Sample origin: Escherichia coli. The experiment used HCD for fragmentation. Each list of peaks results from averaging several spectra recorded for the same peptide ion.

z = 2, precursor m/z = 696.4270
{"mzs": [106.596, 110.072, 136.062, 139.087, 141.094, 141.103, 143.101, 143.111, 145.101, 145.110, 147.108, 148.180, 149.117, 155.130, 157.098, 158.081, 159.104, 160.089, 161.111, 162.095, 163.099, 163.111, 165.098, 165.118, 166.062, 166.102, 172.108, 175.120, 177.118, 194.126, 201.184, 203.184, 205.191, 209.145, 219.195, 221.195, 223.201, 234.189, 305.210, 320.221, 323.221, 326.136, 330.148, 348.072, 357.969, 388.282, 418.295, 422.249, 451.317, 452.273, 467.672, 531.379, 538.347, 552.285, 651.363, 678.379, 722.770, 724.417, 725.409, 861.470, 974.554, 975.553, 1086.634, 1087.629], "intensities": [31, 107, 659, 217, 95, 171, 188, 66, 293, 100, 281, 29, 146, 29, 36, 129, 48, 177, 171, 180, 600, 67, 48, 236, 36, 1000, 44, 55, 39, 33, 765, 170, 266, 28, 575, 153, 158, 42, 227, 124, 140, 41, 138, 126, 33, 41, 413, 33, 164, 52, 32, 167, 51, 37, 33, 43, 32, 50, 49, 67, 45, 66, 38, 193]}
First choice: (+304.21)-LLHGESK(+304.21) (0.90)
Elemental formula: C48[13C]14H106N16[15N]2O17
Matched intensity: 13%
Bonds covered: 5 of 6
Source protein: Isocitrate lyase (aceA, P0A9G6)
Taxon: Escherichia coli
Peak assignments:
- 110.072: immonium H
- 305.210: intact tag
- 418.295: b1
- 451.317: y1
- 531.379: b2
- 538.347: y2
- 724.417: y4
- 861.470: y5
- 974.554: y6